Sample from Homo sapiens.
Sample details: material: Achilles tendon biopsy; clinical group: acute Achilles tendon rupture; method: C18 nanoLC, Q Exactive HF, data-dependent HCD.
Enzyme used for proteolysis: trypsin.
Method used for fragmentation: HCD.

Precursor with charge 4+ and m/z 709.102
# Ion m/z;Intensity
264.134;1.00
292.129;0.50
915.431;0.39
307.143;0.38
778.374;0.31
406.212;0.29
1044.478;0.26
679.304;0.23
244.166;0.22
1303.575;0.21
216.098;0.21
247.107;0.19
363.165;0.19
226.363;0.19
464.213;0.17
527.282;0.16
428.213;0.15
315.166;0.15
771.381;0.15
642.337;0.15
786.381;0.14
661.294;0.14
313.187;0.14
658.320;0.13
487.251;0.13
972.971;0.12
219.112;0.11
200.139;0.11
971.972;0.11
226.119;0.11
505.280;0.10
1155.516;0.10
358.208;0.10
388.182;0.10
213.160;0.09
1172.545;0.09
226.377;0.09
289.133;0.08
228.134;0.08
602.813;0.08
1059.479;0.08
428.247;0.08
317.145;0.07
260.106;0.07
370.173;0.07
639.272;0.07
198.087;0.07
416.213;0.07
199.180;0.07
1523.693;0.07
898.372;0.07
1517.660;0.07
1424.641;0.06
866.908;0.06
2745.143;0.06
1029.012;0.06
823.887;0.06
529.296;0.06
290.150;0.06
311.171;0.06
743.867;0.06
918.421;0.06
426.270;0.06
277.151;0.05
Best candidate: [Carbamidomethyl]-YAATSQVLLPSKDVMQGTDEHVVC[Carbamidomethyl]K
Reliability: moderate
Precursor neutral mass: 2832.379 Da
Assignments: {"307.143": "y2", "406.212": "y3", "505.280": "y4", "642.337": "y5", "771.381": "y6", "1044.478": "y9", "1172.545": "y10", "1303.575": "y11", "1517.660": "y13", "866.908": "y15 2+", "915.431": "y16 2+", "971.972": "y17 2+", "292.129": "b2", "363.165": "b3", "464.213": "b4", "679.304": "b6", "778.374": "b7", "289.133": "y2-H2O", "1155.516": "y10-NH3", "661.294": "b6-H2O", "264.134": "a2", "198.087": "internal SQ-H2O", "200.139": "internal QV-CO", "213.160": "internal VL", "216.098": "internal SQ", "228.134": "internal QV", "260.106": "internal MQ", "313.187": "internal PSK", "315.166": "internal SQV", "317.145": "internal TSQ", "388.182": "internal ATSQ", "416.213": "internal TSQV", "426.270": "internal LPSK", "428.213": "internal PSKD", "428.247": "internal SQVL", "527.282": "internal PSKDV", "658.320": "internal PSKDVM"}